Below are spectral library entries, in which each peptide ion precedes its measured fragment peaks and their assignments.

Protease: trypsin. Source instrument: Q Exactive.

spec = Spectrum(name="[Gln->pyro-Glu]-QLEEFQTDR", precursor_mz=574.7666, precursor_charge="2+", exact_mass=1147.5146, peak_list=[(102.056, 52, "imm E"), (104.054, 15), (110.072, 39), (115.087, 12), (120.081, 93, "imm F"), (129.103, 27), (130.087, 15), (136.076, 12), (147.113, 27), (169.134, 35), (175.119, 53, "y1"), (197.129, 100, "a2"), (217.137, 10), (225.123, 20, "b2"), (241.083, 38), (258.146, 13), (259.091, 28), (290.146, 10, "y2"), (310.212, 15), (326.171, 10, "a3"), (354.167, 13, "b3"), (368.122, 24), (377.204, 36), (391.195, 39, "y3"), (398.151, 24), (481.205, 11), (490.287, 39), (501.242, 8, "y4-H2O"), (502.227, 15, "y4-NH3"), (519.252, 46, "y4"), (589.354, 14), (628.204, 53), (666.323, 62, "y5"), (686.409, 91), (713.288, 17), (741.288, 67), (757.446, 21), (777.352, 9, "y6-H2O"), (795.368, 31, "y6"), (854.370, 47)])
Estimated probability: 0.99

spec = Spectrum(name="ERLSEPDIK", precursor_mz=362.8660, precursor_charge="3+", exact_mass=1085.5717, peak_list=[(102.056, 27, "a1"), (110.072, 15), (112.087, 9, "imm R-NH3"), (115.087, 6), (120.081, 30), (128.107, 5), (129.103, 100, "y1-H2O"), (130.050, 11), (130.087, 33, "y1-NH3"), (133.043, 7), (136.076, 43), (147.113, 48, "y1"), (149.024, 5), (171.149, 5), (173.129, 58), (175.119, 38), (181.097, 8), (185.092, 11), (201.124, 18), (213.088, 35), (250.943, 10), (251.047, 30), (251.114, 6), (260.198, 30, "y2"), (268.141, 30, "b2-H2O"), (268.954, 23), (269.124, 22, "b2-NH3"), (274.187, 26), (286.151, 14, "b2"), (317.176, 4), (375.222, 5, "y3"), (387.272, 8), (399.241, 4, "b3"), (443.291, 5), (458.271, 11, "a4"), (468.257, 18, "b4-H2O"), (486.269, 6, "b4"), (547.303, 14), (587.315, 7), (662.326, 10)])
Estimated probability: 0.99